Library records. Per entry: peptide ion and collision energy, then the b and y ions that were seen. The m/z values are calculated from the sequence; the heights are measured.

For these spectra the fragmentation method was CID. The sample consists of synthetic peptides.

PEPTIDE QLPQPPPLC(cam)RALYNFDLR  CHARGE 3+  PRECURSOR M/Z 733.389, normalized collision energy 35
[242.150,2] (b2),[288.203,12] (y2),[339.203,1] (b3),[403.230,1] (y3),[414.206,1] (y6++)
[467.261,2] (b4),[506.267,1] (y8++),[550.298,1] (y4),[564.314,1] (b5),[584.317,1] (y9++)
[594.321,1] (b10++),[661.367,1] (b6),[664.332,2] (y10++),[664.341,2] (y5),[686.382,1] (b12++)
[720.874,1] (y11++),[758.420,1] (b7),[769.401,1] (y12++),[817.927,6] (y13++),[827.405,1] (y6)
[866.454,81] (y14++),[898.469,1] (b15++),[930.483,3] (y15++),[940.489,1] (y7),[955.983,6] (b16++)
[979.009,100] (y16++),[1012.525,1] (b17++),[1035.551,1] (y17++),[1167.627,1] (y9),[1187.635,1] (b10)
[1371.757,1] (b12)

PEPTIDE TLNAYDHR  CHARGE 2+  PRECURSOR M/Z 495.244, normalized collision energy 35
[175.119,4] (y1),[215.139,18] (b2),[295.638,1] (y4++),[312.178,37] (y2),[329.182,9] (b3)
[331.156,1] (y5++),[388.178,94] (y6++),[400.219,12] (b4),[408.188,1] (b7++),[427.205,14] (y3)
[444.720,15] (y7++),[563.282,3] (b5),[590.268,44] (y4),[661.305,36] (y5),[678.309,8] (b6)
[775.348,100] (y6),[815.368,4] (b7),[888.432,1] (y7)

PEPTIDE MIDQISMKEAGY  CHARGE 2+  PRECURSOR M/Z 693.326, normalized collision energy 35
[239.103,21] (y2),[245.132,8] (b2),[310.140,7] (y3),[360.159,10] (b3),[393.179,1] (y7++)
[439.182,4] (y4),[474.238,1] (b8++),[488.217,23] (b4),[538.759,9] (b9++),[567.277,31] (y5)
[571.263,5] (y10++),[574.278,16] (b10++),[601.301,50] (b5),[602.789,37] (b11++),[627.805,5] (y11++)
[688.333,1] (b6),[698.318,3] (y6),[785.350,100] (y7),[819.374,14] (b7),[898.434,22] (y8)
[947.469,9] (b8),[1026.492,8] (y9),[1076.511,29] (b9),[1141.519,25] (y10),[1147.549,54] (b10)
[1204.570,16] (b11),[1254.604,1] (y11)

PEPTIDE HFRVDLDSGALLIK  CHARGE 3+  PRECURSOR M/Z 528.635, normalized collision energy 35
[187.144,11] (y3++),[221.121,2] (b3++),[260.197,9] (y2),[270.656,2] (b4++),[279.205,2] (y5++)
[285.135,4] (b2),[328.169,33] (b5++),[351.231,1] (y7++),[373.281,5] (y3),[384.711,5] (b6++)
[441.236,3] (b3),[442.225,31] (b7++),[465.287,2] (y9++),[485.741,10] (b8++),[486.365,9] (y4)
[514.251,15] (b9++),[540.304,3] (b4),[549.770,64] (b10++),[557.402,7] (y5),[572.335,3] (y11++)
[606.312,100] (b11++),[614.424,12] (y6),[650.385,22] (y12++),[655.331,7] (b5),[662.854,75] (b12++)
[701.456,22] (y7),[719.396,20] (b13++),[723.919,63] (y13++),[768.415,3] (b6),[816.483,7] (y8)
[883.442,4] (b7),[929.567,11] (y9),[970.474,1] (b8),[1027.496,1] (b9),[1044.594,1] (y10)
[1098.533,3] (b10),[1143.662,1] (y11),[1211.617,3] (b11),[1324.701,1] (b12)

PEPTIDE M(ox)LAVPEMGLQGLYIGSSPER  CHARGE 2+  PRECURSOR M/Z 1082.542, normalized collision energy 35
[332.164,6] (b3),[401.214,2] (y3),[431.232,12] (b4),[488.246,6] (y4),[528.285,1] (b5)
[575.278,2] (y5),[632.300,20] (y6),[657.328,1] (b6),[660.351,1] (y12++),[745.384,8] (y7)
[754.382,2] (y14++),[788.368,4] (b7),[845.390,1] (b8),[867.430,29] (y16++),[908.447,15] (y8)
[916.964,8] (y17++),[952.483,2] (y18++),[958.474,4] (b9),[1009.025,1] (y19++),[1021.531,2] (y9)
[1078.553,2] (y10),[1206.611,8] (y11),[1256.638,9] (b12),[1319.695,2] (y12),[1376.717,14] (y13)
[1419.701,7] (b13),[1507.757,8] (y14),[1532.785,17] (b14),[1589.807,2] (b15),[1636.800,1] (y15)
[1676.839,3] (b16),[1733.853,100] (y16),[1763.871,2] (b17),[1832.921,5] (y17),[1903.958,1] (y18)
[1989.966,2] (b19)